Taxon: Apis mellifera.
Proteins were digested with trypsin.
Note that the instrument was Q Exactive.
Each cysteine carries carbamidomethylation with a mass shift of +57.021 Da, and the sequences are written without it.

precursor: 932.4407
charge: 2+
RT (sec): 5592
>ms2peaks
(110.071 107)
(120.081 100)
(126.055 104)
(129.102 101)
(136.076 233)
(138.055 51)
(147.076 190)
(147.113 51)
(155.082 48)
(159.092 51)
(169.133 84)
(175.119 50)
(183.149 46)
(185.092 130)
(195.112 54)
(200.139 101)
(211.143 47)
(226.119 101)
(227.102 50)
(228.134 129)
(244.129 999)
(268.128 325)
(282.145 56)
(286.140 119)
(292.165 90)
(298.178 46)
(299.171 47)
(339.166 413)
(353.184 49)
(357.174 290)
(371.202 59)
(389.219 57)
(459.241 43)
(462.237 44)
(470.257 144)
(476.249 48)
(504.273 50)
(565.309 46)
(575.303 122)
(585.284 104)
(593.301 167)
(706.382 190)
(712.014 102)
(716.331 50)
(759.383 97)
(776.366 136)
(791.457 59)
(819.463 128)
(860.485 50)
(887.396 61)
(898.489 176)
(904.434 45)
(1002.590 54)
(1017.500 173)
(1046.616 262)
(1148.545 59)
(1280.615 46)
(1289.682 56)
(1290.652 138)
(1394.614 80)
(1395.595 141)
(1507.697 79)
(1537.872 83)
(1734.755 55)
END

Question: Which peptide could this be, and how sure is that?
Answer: [+42.0106]-AATAIDMMLQSNGFHSK (very high, 99%)

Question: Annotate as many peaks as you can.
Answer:
- int. ATA, 244.129
- b(4)-H2O, 339.166
- b(3)-H2O, 268.128
- b(4), 357.174
- y(9), 1017.500
- b(5), 470.257
- y(7), 776.366
- b(2), 185.092
- y(5), 575.303
- b(3), 286.140
- immonium H, 110.071
- b(6), 585.284
- int. ATA-H2O, 226.119
- y(1)-H2O, 129.102
- immonium F, 120.081
- y(12), 1394.614
- y(13), 1507.697
- y(8)-NH3, 887.396
- y(3), 371.202
- y(10), 1148.545
- y(1), 147.113
- b(7), 716.331
- y(8), 904.434

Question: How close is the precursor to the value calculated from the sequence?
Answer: Expected m/z 932.4400; deviation +0.7 ppm.

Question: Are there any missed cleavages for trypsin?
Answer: No, none.

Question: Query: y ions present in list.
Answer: y1, y3, y5, y7, y8, y9, y10, y12 and y13.

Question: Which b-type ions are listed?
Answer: b2, b3, b4, b5, b6 and b7.